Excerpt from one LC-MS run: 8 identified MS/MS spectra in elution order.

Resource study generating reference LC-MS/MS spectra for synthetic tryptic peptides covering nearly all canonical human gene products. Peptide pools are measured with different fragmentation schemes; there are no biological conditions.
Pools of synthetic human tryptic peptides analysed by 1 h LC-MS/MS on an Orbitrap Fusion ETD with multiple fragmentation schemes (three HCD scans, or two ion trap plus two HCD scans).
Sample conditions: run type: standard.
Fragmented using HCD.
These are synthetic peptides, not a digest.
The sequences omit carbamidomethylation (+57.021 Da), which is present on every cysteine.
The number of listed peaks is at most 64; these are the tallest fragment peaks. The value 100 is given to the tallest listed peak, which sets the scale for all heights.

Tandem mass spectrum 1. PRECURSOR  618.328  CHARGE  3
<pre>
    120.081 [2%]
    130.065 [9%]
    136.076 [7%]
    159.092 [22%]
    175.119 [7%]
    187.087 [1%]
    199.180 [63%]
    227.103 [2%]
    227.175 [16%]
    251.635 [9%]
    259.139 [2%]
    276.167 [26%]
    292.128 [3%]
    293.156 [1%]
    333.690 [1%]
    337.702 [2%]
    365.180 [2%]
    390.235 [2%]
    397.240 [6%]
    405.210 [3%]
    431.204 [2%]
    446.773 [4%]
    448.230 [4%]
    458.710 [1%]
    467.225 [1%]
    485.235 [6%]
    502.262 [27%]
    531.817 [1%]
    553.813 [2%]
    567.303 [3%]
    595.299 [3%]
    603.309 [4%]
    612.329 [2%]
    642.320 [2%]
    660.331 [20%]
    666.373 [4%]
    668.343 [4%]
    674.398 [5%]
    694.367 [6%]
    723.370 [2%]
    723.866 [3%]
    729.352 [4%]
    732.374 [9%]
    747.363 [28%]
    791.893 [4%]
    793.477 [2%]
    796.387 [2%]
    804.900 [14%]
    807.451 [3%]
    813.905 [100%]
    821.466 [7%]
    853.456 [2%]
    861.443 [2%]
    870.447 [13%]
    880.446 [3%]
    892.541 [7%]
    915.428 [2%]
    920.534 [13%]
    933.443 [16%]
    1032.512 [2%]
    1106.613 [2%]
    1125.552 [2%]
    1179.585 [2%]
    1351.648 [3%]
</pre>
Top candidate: LIYQRFVWSGTPETR, probability 99%
Explained intensity: 89%; Order not shown by the fragments: none
Annotated peaks: 175.119 = y1+ +R; 276.167 = y2+ +T; 405.210 = y3+ +E; 502.262 = y4+ +P; 251.635 = y4++; 603.309 = y5+ +T; 660.331 = y6+ +G; 747.363 = y7+ +S; 933.443 = y8+ +W; 467.225 = y8++; 1032.512 = y9+ +V; 1179.585 = y10+ +F; 668.343 = y11++ +R; 732.374 = y12++ +Q; 813.905 = y13++ +Y; 870.447 = y14++ +I; 227.175 = b2+ +LI; 390.235 = b3+ +Y; 674.398 = b5+ +QR; 337.702 = b5++; 821.466 = b6+ +F; 920.534 = b7+ +V; 1106.613 = b8+ +W; 553.813 = b8++; 259.139 = y2-NH3+; 485.235 = y4-NH3+; 293.156 = y5-H2O++; 642.320 = y6-H2O+; 729.352 = y7-H2O+; 365.180 = y7-H2O++; 915.428 = y8-H2O+; 458.710 = y8-NH3++; 723.370 = y12-H2O++; 723.866 = y12-NH3++; 804.900 = y13-H2O++; 861.443 = y14-H2O++; 199.180 = a2+; 793.477 = a6+; 892.541 = a7+; 612.329 = prec-H2O+++; 227.103 = int. PE; 292.128 = int. YQ; 448.230 = int. YQR; 595.299 = int. YQRF; 120.081 = imm F; 136.076 = imm Y; 159.092 = imm W

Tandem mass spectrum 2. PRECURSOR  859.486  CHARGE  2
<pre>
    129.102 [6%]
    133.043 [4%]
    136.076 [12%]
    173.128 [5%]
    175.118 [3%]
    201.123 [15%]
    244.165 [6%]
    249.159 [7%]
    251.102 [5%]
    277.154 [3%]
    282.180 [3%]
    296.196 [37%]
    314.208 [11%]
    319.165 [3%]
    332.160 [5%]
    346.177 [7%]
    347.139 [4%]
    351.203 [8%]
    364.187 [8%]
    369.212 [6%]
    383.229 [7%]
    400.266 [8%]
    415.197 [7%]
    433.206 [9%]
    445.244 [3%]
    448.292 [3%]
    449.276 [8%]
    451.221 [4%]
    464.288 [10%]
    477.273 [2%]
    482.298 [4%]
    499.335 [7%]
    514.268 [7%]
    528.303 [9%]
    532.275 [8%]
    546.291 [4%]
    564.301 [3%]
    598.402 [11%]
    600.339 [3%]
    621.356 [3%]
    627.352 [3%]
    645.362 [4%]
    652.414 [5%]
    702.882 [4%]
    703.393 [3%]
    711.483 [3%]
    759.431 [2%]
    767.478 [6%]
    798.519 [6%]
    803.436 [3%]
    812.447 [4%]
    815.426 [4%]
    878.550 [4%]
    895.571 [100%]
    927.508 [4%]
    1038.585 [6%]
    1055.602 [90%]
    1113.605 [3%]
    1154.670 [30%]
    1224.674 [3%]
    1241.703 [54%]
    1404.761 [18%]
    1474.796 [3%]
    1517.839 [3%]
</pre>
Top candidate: LSLYSVCPSLVVRPK, probability 99%
Explained intensity: 83%; Order not shown by the fragments: L1-S2, P14-K15
Annotated peaks: 244.165 = y2+ +PK; 400.266 = y3+ +R; 499.335 = y4+ +V; 598.402 = y5+ +V; 711.483 = y6+ +L; 798.519 = y7+ +S; 895.571 = y8+ +P; 448.292 = y8++; 1055.602 = y9+ +C; 528.303 = y9++; 1154.670 = y10+ +V; 1241.703 = y11+ +S; 621.356 = y11++; 1404.761 = y12+ +Y; 702.882 = y12++; 1517.839 = y13+ +L; 759.431 = y13++; 201.123 = b2+ +LS; 314.208 = b3+ +L; 477.273 = b4+ +Y; 564.301 = b5+ +S; 1474.796 = b13+; 129.102 = y1-H2O+; 878.550 = y8-NH3+; 1038.585 = y9-NH3+; 1224.674 = y11-NH3+; 296.196 = b3-H2O+; 546.291 = b5-H2O+; 645.362 = b6-H2O+; 173.128 = a2+; 449.276 = a4+; 249.159 = int. LY-CO; 251.102 = int. YS; 277.154 = int. LY; 346.177 = int. SLY-H2O; 347.139 = int. SVC; 364.187 = int. SLY; 451.221 = int. SLYS; 652.414 = int. PSLVVR; 133.043 = imm C(cam); 136.076 = imm Y

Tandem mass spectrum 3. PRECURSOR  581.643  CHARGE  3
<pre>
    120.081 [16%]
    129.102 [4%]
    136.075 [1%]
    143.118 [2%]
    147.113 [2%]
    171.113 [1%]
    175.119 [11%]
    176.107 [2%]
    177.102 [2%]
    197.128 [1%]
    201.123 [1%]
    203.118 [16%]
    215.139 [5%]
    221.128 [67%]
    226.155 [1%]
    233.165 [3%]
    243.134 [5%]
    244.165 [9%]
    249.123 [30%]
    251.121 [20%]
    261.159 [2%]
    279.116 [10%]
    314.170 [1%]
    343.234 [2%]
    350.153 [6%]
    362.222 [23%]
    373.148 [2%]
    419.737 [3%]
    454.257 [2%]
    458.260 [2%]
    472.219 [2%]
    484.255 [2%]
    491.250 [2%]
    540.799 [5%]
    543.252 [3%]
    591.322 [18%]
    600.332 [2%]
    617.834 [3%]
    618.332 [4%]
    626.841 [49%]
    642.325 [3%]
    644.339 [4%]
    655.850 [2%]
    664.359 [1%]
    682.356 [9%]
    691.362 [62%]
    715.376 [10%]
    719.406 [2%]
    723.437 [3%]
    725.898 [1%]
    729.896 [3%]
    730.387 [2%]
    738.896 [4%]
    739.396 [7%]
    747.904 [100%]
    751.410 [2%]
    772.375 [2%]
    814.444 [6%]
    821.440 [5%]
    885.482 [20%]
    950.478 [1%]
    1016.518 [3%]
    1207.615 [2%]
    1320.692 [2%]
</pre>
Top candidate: TFLEATLEDIRAAHR, probability 99%
Explained intensity: 74%; Order not shown by the fragments: I10-R11, A12-H14
Annotated peaks: 175.119 = y1+ +R; 454.257 = y4+ +AAH; 723.437 = y6+ +IR; 362.222 = y6++; 419.737 = y7++ +D; 484.255 = y8++ +E; 540.799 = y9++ +L; 591.322 = y10++ +T; 626.841 = y11++ +A; 691.362 = y12++ +E; 747.904 = y13++ +L; 821.440 = y14++ +F; 249.123 = b2+ +TF; 491.250 = b4+ +LE; 950.478 = y8-NH3+; 617.834 = y11-H2O++; 618.332 = y11-NH3++; 682.356 = y12-H2O++; 738.896 = y13-H2O++; 739.396 = y13-NH3++; 221.128 = a2+; 197.128 = int. TL-H2O; 215.139 = int. TL; 233.165 = int. FL-CO; 243.134 = int. LE; 261.159 = int. FL; 314.170 = int. LEA; 120.081 = imm F

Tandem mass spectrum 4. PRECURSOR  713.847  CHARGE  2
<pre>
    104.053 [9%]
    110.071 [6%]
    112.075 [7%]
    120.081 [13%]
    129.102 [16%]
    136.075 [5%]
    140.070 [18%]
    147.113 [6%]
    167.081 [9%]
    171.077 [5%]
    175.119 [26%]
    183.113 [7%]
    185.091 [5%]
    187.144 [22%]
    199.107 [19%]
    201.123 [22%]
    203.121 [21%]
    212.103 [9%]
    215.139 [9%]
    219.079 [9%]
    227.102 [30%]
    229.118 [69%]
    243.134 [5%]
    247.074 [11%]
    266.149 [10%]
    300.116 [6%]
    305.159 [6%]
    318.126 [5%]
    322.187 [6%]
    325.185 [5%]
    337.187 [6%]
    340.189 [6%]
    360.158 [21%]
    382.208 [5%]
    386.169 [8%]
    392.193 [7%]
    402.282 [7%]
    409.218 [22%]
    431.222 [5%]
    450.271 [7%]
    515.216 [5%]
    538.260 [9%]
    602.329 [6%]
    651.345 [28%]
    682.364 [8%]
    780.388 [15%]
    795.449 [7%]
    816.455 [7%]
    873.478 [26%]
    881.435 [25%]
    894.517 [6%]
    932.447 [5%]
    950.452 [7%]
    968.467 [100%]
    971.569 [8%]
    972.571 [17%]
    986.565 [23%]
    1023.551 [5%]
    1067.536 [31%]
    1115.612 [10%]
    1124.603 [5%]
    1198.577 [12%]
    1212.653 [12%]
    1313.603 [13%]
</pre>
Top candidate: IDMVSTELESFR, probability 99%
Explained intensity: 55%; Order not shown by the fragments: none
Annotated peaks: 175.119 = y1+ +R; 322.187 = y2+ +F; 409.218 = y3+ +S; 538.260 = y4+ +E; 651.345 = y5+ +L; 780.388 = y6+ +E; 881.435 = y7+ +T; 968.467 = y8+ +S; 1067.536 = y9+ +V; 1198.577 = y10+ +M; 1313.603 = y11+ +D; 229.118 = b2+ +ID; 360.158 = b3+ +M; 305.159 = y2-NH3+; 392.193 = y3-NH3+; 950.452 = y8-H2O+; 201.123 = a2+; 215.139 = int. EL-CO; 219.079 = int. DM-CO; 243.134 = int. EL; 247.074 = int. DM; 318.126 = int. STE; 104.053 = imm M; 120.081 = imm F

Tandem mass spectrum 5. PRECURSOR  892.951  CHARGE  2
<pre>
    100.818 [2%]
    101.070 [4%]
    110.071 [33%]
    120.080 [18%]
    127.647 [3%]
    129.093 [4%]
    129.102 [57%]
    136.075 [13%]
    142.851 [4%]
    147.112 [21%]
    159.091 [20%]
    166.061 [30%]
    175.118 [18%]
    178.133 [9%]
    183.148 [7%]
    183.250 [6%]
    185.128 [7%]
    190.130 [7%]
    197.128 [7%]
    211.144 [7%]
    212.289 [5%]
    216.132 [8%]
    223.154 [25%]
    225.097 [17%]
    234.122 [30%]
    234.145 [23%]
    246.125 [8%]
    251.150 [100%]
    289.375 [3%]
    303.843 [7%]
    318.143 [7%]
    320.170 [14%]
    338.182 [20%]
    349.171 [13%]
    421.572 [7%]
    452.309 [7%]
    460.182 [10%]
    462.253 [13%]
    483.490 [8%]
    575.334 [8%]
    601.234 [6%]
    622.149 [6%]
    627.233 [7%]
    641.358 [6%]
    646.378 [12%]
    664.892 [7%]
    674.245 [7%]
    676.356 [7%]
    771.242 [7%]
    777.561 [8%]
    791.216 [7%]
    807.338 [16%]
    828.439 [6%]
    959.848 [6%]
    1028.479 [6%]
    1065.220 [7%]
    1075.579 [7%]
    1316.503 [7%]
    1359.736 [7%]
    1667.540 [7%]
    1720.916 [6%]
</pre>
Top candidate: LHSWADDWKAILDSK, probability 99%
Explained intensity: 56%; Order not shown by the fragments: L1-H2, W4-D6, D7-K9
Annotated peaks: 147.112 = y1+ +K; 234.145 = y2+ +S; 349.171 = y3+ +D; 462.253 = y4+ +L; 575.334 = y5+ +I; 646.378 = y6+ +A; 1075.579 = y9+ +DWK; 251.150 = b2+ +LH; 338.182 = b3+ +S; 129.102 = y1-H2O+; 216.132 = y2-H2O+; 320.170 = b3-H2O+; 807.338 = b7-H2O+; 223.154 = a2+; 185.128 = int. AI; 225.097 = int. HS; 460.182 = int. SWAD; 110.071 = imm H; 159.091 = imm W

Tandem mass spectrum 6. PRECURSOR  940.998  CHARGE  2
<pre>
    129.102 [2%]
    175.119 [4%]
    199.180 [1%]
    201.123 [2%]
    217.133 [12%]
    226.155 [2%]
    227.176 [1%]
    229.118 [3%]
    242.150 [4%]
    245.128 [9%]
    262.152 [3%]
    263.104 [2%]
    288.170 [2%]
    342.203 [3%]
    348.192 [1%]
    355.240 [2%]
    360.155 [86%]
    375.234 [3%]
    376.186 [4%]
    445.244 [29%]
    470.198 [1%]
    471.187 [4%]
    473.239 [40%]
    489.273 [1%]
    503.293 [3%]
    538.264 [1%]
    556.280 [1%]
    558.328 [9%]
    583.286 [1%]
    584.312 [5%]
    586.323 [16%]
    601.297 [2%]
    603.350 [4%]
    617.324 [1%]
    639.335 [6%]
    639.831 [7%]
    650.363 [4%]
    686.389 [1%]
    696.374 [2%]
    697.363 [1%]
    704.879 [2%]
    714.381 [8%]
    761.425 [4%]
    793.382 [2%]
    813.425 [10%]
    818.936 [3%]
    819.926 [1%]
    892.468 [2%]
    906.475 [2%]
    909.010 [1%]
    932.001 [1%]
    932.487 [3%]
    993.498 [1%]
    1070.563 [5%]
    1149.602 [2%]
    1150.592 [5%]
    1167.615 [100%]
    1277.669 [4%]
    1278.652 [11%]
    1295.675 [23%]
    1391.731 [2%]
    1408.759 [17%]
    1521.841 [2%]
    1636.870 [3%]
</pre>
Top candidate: PFDILQPKEYFQLSR, probability 99%
Explained intensity: 94%; Order not shown by the fragments: K8-E9
Annotated peaks: 175.119 = y1+ +R; 262.152 = y2+ +S; 375.234 = y3+ +L; 503.293 = y4+ +Q; 650.363 = y5+ +F; 813.425 = y6+ +Y; 1070.563 = y8+ +KE; 1167.615 = y9+ +P; 584.312 = y9++; 1295.675 = y10+ +Q; 1408.759 = y11+ +L; 704.879 = y11++; 1521.841 = y12+ +I; 761.425 = y12++; 1636.870 = y13+ +D; 818.936 = y13++; 892.468 = y14++ +F; 245.128 = b2+ +PF; 360.155 = b3+ +D; 473.239 = b4+ +I; 586.323 = b5+ +L; 714.381 = b6+ +Q; 1149.602 = y9-H2O+; 1150.592 = y9-NH3+; 1277.669 = y10-H2O+; 1278.652 = y10-NH3+; 639.335 = y10-H2O++; 639.831 = y10-NH3++; 1391.731 = y11-NH3+; 696.374 = b6-H2O+; 217.133 = a2+; 445.244 = a4+; 558.328 = a5+; 686.389 = a6+; 932.001 = prec-H2O++; 932.487 = prec-NH3++; 199.180 = int. IL-CO; 201.123 = int. LS; 226.155 = int. PK; 227.176 = int. IL; 229.118 = int. DI; 242.150 = int. LQ; 263.104 = int. FD; 342.203 = int. DIL; 376.186 = int. FDI; 489.273 = int. FDIL; 793.382 = int. PKEYFQ

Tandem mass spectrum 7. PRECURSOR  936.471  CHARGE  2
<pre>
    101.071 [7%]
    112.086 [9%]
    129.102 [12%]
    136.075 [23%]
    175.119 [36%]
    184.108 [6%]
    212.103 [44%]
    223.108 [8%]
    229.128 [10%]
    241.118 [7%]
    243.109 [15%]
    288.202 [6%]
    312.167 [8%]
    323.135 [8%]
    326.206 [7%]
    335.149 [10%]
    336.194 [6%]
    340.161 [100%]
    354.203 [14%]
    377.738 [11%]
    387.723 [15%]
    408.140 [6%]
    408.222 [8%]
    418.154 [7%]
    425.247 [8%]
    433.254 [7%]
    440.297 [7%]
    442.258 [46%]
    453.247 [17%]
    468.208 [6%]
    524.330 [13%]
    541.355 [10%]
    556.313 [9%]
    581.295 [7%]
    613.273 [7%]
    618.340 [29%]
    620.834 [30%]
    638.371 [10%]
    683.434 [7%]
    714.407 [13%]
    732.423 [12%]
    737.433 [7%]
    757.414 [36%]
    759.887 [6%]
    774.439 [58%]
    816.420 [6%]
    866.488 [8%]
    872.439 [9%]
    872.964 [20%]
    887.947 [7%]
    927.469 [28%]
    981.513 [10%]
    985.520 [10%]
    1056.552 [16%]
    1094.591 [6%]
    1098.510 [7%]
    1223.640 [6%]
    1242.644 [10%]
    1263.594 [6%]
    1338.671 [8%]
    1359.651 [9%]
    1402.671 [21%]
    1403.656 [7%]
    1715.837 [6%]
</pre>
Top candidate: PNQICWALDGLLRCR, probability 99%
Explained intensity: 53%; Order not shown by the fragments: W6-D9, G10-R13
Annotated peaks: 175.119 = y1+ +R; 335.149 = y2+ +C; 774.439 = y6+; 887.947 = y14++; 212.103 = b2+ +PN; 340.161 = b3+ +Q; 453.247 = b4+ +I; 613.273 = b5+ +C; 1098.510 = b9+; 757.414 = y6-NH3+; 872.439 = y7-NH3+; 985.520 = y8-NH3+; 1056.552 = y9-NH3+; 1242.644 = y10-NH3+; 1402.671 = y11-NH3+; 323.135 = b3-NH3+; 184.108 = a2+; 312.167 = a3+; 425.247 = a4+; 927.469 = prec-H2O++; 243.109 = int. NQ; 418.154 = int. CWA; 440.297 = int. GLLR; 101.071 = imm Q; 112.086 = imm R-NH3

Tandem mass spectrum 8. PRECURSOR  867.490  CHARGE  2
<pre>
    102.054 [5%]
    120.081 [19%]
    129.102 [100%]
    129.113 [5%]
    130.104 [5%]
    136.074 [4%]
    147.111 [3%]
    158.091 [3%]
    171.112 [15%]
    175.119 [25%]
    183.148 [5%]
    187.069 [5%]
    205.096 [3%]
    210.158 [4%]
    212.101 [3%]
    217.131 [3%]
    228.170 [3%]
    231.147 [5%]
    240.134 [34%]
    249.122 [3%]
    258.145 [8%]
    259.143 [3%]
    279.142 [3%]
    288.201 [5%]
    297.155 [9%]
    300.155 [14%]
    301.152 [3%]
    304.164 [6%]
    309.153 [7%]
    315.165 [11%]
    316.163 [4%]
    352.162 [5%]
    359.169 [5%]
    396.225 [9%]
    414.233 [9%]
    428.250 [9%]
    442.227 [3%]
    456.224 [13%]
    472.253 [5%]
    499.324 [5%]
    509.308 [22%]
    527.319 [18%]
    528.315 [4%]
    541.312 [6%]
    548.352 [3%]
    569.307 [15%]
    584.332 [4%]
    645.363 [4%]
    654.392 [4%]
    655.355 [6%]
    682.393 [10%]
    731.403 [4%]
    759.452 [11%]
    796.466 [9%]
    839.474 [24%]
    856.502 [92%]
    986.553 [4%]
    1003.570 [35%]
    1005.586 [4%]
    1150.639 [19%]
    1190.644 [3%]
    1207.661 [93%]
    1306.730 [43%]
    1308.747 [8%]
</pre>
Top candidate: IGEKVGFFPPNFIIR, probability 99%
Explained intensity: 75%; Order not shown by the fragments: I1-G2, P10-N11, F12-I13
Annotated peaks: 175.119 = y1+ +R; 288.201 = y2+ +I; 548.352 = y4+ +FI; 759.452 = y6+ +PN; 856.502 = y7+ +P; 1003.570 = y8+ +F; 1150.639 = y9+ +F; 1207.661 = y10+ +G; 1306.730 = y11+ +V; 171.112 = b2+ +IG; 300.155 = b3+ +E; 428.250 = b4+ +K; 527.319 = b5+ +V; 584.332 = b6+ +G; 731.403 = b7+ +F; 158.091 = y1-NH3+; 645.363 = y5-NH3+; 839.474 = y7-NH3+; 986.553 = y8-NH3+; 1190.644 = y10-NH3+; 509.308 = b5-H2O+; 499.324 = a5+; 205.096 = int. GF; 212.101 = int. PN; 228.170 = int. KV; 240.134 = int. EK-H2O; 258.145 = int. EK; 297.155 = int. GEK-H2O; 304.164 = int. VGF; 309.153 = int. PPN; 315.165 = int. GEK; 359.169 = int. PNF; 414.233 = int. GEKV; 456.224 = int. FPPN; 472.253 = int. PNFI; 569.307 = int. PPNFI; 682.393 = int. PPNFII; 102.054 = imm E; 120.081 = imm F; 129.113 = imm R